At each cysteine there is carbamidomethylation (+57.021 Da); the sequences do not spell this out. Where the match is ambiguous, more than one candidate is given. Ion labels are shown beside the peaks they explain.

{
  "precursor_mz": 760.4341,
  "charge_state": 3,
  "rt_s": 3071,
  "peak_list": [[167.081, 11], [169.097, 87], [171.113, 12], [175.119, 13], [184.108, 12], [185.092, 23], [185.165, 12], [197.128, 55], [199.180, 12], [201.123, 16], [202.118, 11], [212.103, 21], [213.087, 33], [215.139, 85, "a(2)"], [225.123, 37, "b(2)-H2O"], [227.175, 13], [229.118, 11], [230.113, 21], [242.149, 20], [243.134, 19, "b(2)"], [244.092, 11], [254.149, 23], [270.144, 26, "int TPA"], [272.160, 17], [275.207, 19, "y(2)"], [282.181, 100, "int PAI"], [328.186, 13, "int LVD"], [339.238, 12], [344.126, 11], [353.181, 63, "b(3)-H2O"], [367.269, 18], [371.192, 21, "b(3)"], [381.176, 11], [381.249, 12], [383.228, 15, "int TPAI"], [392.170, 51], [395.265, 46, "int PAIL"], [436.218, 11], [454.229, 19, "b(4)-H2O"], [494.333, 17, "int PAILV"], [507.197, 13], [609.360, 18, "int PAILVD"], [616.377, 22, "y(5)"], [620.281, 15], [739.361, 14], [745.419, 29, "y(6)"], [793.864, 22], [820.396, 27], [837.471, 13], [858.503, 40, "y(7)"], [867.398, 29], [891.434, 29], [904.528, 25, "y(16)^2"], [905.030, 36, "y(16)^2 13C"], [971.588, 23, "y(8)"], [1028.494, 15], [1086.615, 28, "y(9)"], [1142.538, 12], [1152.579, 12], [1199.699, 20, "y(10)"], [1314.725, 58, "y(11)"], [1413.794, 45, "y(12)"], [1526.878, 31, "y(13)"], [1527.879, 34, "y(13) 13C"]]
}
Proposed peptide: ELQTPAILVDLDILENNIKK (99%)
Modified residues: none | Chemical formula: C102H175N25O33 | Calculated mass: 2278.2784 Da | Matched intensity: 54% | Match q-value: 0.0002 | Protein: Alanine racemase domain protein (TEPIRE1_0050, F4LRJ9) | Location: 5-24 | Protein's organism: Tepidanaerobacter acetatoxydans | Residues the ladder does not order: E1-L2, P5-I7, N16-I18

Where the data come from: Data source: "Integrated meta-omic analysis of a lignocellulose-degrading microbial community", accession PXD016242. Experimental condition: organism: SEM1b microbial consortium (Ruminiclostridium thermocellum, Coprothermobacter proteolyticus, Methanothermobacter thermautotrophicus and others); material: cells from culture; medium: spruce cellulose medium; time: 18 h. Proteins were proteolysed with trypsin. Fragmentation was carried out by HCD, with Q Exactive as the instrument.